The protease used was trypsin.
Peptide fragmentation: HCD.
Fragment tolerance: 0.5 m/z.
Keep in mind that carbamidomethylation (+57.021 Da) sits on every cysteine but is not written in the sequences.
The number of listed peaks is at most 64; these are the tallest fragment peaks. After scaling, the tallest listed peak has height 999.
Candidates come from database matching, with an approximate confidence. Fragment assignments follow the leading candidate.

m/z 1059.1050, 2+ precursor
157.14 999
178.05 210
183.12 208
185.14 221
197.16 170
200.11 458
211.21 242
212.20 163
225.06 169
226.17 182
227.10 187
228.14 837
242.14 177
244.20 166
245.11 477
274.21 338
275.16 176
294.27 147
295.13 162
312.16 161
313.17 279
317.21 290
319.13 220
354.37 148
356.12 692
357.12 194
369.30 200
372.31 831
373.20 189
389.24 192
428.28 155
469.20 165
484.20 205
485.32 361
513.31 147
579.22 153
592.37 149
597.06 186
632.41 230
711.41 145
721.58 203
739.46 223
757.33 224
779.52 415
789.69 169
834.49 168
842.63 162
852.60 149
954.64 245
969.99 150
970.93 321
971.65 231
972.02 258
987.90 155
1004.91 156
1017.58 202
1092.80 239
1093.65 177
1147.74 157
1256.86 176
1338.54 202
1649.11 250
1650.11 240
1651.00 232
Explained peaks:
- 157.14: b1
- 200.11: a2
- 228.14: b2
- 356.12: b3
- 357.12: b3 13C
- 372.31: y3
- 373.20: y3 13C
- 469.20: b4
- 485.32: y4
- 632.41: y5
- 779.52: y6
- 1092.80: y9
- 1093.65: y9 13C
- 1649.11: y15
- 1650.11: y15 13C
Suggested sequence: (carb)-IAQLPLTGSTSIIFFLPQK (90%)
Bonds covered: 9 of 18
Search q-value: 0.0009